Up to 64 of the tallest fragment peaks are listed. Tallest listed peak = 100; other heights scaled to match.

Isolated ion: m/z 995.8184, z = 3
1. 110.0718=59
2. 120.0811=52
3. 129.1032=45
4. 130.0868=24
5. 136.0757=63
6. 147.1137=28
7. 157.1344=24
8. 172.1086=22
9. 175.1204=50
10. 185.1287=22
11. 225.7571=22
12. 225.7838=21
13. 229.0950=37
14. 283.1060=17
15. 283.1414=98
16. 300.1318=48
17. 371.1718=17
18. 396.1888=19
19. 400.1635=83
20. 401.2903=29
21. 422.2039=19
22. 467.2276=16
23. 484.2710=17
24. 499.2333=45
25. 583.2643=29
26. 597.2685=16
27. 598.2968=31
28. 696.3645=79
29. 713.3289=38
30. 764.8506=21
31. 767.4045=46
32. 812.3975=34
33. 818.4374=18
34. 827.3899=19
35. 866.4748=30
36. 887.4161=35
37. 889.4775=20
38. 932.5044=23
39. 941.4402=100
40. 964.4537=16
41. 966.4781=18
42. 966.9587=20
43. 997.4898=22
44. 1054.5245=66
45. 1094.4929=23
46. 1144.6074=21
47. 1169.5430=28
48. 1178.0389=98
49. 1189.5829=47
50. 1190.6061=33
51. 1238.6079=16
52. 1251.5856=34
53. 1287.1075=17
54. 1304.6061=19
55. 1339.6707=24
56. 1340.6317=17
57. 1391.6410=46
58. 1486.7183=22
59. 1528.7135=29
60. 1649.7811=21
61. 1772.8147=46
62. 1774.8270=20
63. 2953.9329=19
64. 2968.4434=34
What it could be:
#1 DFHVVDVELPGQYFTDQEVAPDHTVK | 0.99
PTMs: none | Chemical formula: C135H197N33O44 | Theoretical neutral mass: 2984.4192 Da | Precursor error: +4.7 ppm | Intensity explained: 50% | Observed mass: 2984.433 Da | Order not fixed by the main ion series: D1-H3, P10-Q12, D16-E18, P21-D22, H23-V25
Ions assigned:
110.0718,immonium H
120.0811,immonium F
129.1032,y1-H2O
130.0868,y1-NH3
136.0757,immonium Y
147.1137,y1
283.1414,internal-PGQ
400.1635,b3
499.2333,b4
598.2968,b5
696.3645,y6
713.3289,b6
767.4045,y7
812.3975,b7
866.4748,y8
941.4402,b8
966.4781,y17++
1054.5245,b9
1190.6061,b11-H2O
1238.6079,y11
1251.5856,b22++
1339.6707,y12
1486.7183,y13
1649.7811,y14

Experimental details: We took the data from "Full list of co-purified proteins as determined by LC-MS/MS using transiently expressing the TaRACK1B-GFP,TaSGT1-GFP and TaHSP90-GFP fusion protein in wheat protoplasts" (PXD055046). Sample organism: Triticum aestivum. Sample details: material: protoplasts; genotype: transient expression of TaSGT1-GFP; treatment: bait TaSGT1-GFP; time: 16 h after transfection; extract: immunoprecipitation eluate. Digestion: trypsin. Fragmentation mode: HCD.